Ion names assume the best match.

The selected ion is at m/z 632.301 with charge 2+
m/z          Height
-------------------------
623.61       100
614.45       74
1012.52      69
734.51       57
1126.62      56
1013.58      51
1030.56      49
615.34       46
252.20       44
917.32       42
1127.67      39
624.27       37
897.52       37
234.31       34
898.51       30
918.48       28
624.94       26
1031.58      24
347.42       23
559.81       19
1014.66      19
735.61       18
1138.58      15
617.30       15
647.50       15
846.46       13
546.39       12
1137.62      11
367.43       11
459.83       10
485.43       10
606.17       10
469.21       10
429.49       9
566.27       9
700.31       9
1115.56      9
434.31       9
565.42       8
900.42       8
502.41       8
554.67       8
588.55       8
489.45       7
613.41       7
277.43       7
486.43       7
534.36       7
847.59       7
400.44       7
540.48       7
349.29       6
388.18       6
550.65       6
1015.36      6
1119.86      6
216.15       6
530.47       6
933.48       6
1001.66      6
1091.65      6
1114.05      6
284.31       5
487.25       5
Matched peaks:
* 234.31 = y2+
* 347.42 = y3+
* 489.45 = y5+
* 546.39 = y6+
* 647.50 = y7+
* 734.51 = y8+
* 897.52 = y9+
* 1012.52 = y10+
* 1126.62 = y11+
* 252.20 = b2+
* 530.47 = b4+
* 617.30 = b5+
* 846.46 = b8+
* 917.32 = b9+
* 1030.56 = b10+
* 216.15 = y2-H2O+
* 400.44 = y4-H2O+
* 349.29 = b3-H2O+
* 700.31 = b6-H2O+
* 900.42 = b9-NH3+
* 502.41 = a4+
* 623.61 = parent-H2O++
* 735.61 = y8+ isotope
* 847.59 = b8+ isotope
* 918.48 = b9+ isotope
* 1013.58 = y10+ isotope
* 1031.58 = b10+ isotope
* 1127.67 = y11+ isotope
Leading candidate: HNDYSTGAAISK
How sure: 0.99
Mods: none; Share of listed intensity explained: 62%; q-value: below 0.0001; Observed mass: 1262.587 Da; Order taken from the database: S11-K12

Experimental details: Species in the dataset: Bathymodiolus thermophilus and Bathymodiolus azoricus. The sample: material: gill tissue. Protease used: trypsin. MS2 resolution: low (0.5 m/z tolerance).